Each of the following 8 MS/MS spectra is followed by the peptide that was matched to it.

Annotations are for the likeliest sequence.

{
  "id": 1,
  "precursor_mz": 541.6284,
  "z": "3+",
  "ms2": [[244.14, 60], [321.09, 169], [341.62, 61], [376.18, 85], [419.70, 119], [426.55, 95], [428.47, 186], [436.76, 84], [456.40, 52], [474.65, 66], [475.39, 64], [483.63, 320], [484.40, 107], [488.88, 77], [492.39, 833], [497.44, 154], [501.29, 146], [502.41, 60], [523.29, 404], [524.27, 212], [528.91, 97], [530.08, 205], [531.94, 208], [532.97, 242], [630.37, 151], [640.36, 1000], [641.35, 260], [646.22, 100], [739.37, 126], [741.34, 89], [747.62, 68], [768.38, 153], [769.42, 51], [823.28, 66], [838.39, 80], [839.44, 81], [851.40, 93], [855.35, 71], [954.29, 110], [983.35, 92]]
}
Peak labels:
y7-NH3²⁺ or y7-H2O²⁺: 376.18
b7-NH3²⁺ or b7-H2O²⁺: 419.70
b7²⁺: 428.47
y4: 456.40
b8²⁺: 492.39
y9²⁺: 497.44
b4: 501.29
b4+i: 502.41
b9-H2O²⁺: 531.94
b5: 630.37
y6: 640.36
y6+i: 641.35
y13-NH3²⁺ or y13-H2O²⁺: 739.37
y7: 768.38
y7+i: 769.42
b7-NH3: 838.39
b7: 855.35
b8: 983.35
Candidate: KRTDEPQQPSALPR [highly likely]
Chemical formula: C68H115N23O23

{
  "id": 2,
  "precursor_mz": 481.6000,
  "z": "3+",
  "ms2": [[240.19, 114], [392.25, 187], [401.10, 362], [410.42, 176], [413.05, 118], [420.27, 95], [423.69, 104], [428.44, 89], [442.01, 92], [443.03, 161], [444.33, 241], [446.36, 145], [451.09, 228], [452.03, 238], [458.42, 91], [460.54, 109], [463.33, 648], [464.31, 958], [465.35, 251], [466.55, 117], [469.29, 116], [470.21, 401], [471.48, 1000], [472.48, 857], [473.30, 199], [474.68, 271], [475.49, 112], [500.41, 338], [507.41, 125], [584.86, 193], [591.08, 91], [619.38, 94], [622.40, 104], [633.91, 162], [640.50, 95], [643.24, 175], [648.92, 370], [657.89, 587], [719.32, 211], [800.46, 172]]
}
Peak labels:
y7²⁺: 401.10
b8²⁺: 420.27
b4: 444.33
y9²⁺: 500.41
b11²⁺: 584.86
y11²⁺: 622.40
b6: 643.24
b12²⁺: 648.92
y12²⁺: 657.89
y7: 800.46
Candidate: KAEDAKPVAEEKK [almost certain]
Chemical formula: C62H107N17O22

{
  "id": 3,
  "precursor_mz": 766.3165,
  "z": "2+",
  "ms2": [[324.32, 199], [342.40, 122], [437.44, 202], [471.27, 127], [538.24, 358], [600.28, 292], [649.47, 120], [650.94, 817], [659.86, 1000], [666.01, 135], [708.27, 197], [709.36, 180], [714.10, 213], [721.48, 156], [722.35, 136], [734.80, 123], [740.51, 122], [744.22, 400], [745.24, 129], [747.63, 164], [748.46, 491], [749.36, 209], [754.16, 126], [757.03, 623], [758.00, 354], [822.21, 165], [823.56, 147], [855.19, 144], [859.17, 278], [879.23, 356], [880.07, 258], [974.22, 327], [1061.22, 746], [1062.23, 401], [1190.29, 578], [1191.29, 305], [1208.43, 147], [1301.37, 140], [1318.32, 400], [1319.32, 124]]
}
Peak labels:
b4: 471.27
y4: 600.28
y11²⁺: 659.86
y6: 744.22
y6+i: 745.24
prec-H2O²⁺: 757.03
y7: 859.17
y8: 974.22
y9: 1061.22
y9+i: 1062.23
y10: 1190.29
y10+i: 1191.29
b11: 1208.43
y11-NH3: 1301.37
y11: 1318.32
y11+i: 1319.32
Candidate: NVQESDDGSYIC(+45.99)R [highly likely]
Chemical formula: C60H94N18O25S2

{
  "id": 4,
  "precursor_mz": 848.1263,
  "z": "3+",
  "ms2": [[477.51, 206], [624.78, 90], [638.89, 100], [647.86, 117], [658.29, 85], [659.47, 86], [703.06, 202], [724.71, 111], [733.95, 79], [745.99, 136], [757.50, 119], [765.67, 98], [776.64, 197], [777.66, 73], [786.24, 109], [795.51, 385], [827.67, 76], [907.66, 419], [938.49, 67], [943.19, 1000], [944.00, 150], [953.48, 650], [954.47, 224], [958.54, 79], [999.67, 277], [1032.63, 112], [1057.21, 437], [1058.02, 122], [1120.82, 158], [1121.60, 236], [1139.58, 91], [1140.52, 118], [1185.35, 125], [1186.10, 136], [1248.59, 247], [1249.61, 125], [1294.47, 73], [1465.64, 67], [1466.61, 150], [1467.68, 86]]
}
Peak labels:
y8²⁺: 477.51
y11²⁺: 624.78
b11-H2O²⁺: 638.89
b11²⁺: 647.86
b6: 658.29
y12²⁺: 703.06
b13²⁺: 745.99
y6: 757.50
y13²⁺: 776.64
b14-H2O²⁺: 786.24
b14²⁺: 795.51
y15²⁺: 907.66
y16²⁺: 943.19
y8: 953.48
y8+i: 954.47
y17²⁺: 999.67
y18²⁺: 1057.21
y19²⁺ or b10-NH3: 1121.60
y20²⁺: 1186.10
y11: 1248.59
y11+i: 1249.61
b11: 1294.47
Candidate: ATEQDIADFFRPVVPVDIQLLR [almost certain]
Chemical formula: C116H184N30O34

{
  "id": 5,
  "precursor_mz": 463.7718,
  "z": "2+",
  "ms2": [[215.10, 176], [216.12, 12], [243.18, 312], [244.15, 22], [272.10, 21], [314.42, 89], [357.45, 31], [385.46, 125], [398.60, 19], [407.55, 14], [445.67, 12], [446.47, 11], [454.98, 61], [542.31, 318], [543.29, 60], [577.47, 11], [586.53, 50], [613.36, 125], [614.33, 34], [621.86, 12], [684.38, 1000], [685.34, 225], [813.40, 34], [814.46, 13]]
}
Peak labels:
a2: 215.10
b2: 243.18
y5²⁺: 272.10
b3: 314.42
b4: 385.46
prec-H2O²⁺: 454.98
y5: 542.31
y5+i: 543.29
y6: 613.36
y6+i: 614.33
y7: 684.38
y7+i: 685.34
y8: 813.40
y8+i: 814.46
Candidate: IEAAPVQAK [highly likely]
Chemical formula: C41H71N11O13

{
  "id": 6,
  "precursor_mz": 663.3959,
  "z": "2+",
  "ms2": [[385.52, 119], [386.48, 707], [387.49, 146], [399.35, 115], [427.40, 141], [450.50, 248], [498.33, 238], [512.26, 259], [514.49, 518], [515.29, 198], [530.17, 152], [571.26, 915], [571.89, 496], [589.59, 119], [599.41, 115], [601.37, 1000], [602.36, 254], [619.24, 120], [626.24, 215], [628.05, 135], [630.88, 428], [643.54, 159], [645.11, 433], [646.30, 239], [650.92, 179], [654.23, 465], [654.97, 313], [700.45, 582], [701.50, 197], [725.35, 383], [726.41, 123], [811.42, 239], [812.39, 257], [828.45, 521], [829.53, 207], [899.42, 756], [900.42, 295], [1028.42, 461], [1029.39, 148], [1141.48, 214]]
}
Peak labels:
y4: 386.48
y4+i: 387.49
a4: 399.35
b4: 427.40
y9²⁺: 450.50
b5: 498.33
y5 or y10²⁺: 514.49
y11²⁺: 571.26
y6: 601.37
y6+i: 602.36
b6: 626.24
y12²⁺: 628.05
prec-H2O²⁺: 654.23
y7: 700.45
y7+i: 701.50
b7: 725.35
b7+i: 726.41
y8-NH3: 811.42
b8: 812.39
y8: 828.45
y8+i: 829.53
y9: 899.42
y9+i: 900.42
y10: 1028.42
y10+i: 1029.39
y11: 1141.48
Candidate: AIIEAQVSKPAAK [almost certain]
Chemical formula: C59H104N16O18

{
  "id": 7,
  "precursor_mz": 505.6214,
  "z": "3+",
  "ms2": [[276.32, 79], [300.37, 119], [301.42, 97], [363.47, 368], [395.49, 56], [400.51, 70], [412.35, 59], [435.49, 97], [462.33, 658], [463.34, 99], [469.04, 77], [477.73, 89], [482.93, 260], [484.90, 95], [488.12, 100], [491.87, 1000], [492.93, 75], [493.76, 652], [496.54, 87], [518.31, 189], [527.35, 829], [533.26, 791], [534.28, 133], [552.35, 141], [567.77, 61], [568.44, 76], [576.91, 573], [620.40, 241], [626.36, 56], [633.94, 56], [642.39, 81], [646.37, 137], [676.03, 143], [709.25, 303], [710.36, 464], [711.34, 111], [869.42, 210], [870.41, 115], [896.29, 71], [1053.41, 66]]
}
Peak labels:
y2: 276.32
b4: 412.35
b8²⁺: 435.49
y4: 462.33
y4+i: 463.34
b9-H2O²⁺: 482.93
b9²⁺: 491.87
b10-H2O²⁺: 518.31
b10²⁺: 527.35
y5: 533.26
y5+i: 534.28
y10²⁺: 552.35
b11-H2O²⁺: 567.77
b11²⁺: 576.91
b12²⁺: 620.40
b6: 626.36
y6: 646.37
b8: 869.42
b8+i: 870.41
Candidate: QLAVTLDQLAVSTR [almost certain]
Chemical formula: C65H115N19O22

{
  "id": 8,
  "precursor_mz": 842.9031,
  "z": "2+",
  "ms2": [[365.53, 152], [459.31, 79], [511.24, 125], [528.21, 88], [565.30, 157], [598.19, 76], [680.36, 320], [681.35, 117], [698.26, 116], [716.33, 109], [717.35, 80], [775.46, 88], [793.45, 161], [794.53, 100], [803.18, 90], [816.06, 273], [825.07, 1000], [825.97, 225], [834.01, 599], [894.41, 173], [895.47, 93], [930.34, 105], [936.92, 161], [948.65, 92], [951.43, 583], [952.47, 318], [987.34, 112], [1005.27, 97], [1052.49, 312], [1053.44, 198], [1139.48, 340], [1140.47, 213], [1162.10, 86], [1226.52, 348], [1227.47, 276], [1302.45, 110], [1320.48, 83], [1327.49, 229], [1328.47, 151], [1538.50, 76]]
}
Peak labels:
b5: 459.31
b6-H2O: 528.21
y5: 565.30
y6: 680.36
y6+i: 681.35
y7-H2O: 775.46
y7: 793.45
y7+i: 794.53
prec-H2O²⁺: 834.01
y8: 894.41
y8+i: 895.47
y9: 951.43
y9+i: 952.47
b11-H2O: 987.34
b11: 1005.27
y10: 1052.49
y10+i: 1053.44
y11: 1139.48
y11+i: 1140.47
y12: 1226.52
y12+i: 1227.47
b14-H2O: 1302.45
b14: 1320.48
y13: 1327.49
y13+i: 1328.47
b16: 1538.50
Candidate: GDNATSSTGTIDSIFAK [almost certain]
Chemical formula: C70H113N19O29

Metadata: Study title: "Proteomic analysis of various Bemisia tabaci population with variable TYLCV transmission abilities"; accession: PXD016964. The sample was sourced from Bemisia tabaci. Sample conditions: material: whole adult insects; medium: cotton seedlings. Digestion enzyme: trypsin. MS/MS acquired on LTQ Orbitrap Velos. Fragment tolerance: 0.5 m/z.